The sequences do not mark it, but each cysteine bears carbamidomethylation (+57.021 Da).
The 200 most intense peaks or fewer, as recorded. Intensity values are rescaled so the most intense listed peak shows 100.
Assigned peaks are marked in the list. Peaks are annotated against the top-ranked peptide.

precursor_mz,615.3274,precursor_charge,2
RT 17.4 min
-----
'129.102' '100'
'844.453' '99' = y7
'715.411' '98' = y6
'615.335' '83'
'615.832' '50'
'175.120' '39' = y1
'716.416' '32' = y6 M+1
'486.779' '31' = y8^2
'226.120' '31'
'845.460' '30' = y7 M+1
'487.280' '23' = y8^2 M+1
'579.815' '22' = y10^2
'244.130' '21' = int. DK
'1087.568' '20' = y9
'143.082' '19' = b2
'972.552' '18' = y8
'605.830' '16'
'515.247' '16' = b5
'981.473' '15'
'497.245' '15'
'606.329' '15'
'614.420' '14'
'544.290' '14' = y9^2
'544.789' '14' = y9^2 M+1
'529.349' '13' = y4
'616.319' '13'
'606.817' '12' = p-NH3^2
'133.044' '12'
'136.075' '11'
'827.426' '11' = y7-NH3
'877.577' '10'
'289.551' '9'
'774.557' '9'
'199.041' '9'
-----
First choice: AADKEGEQLLR (confidence 0.99)
PTMs: none
Formula: C51H88N16O19
Precursor error: -0.7 ppm
Bonds covered: 7 of 10
Order not shown by the fragments: G6-E7, Q8-L10

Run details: The digest was prepared with trypsin. Instrument of acquisition: Q Exactive HF.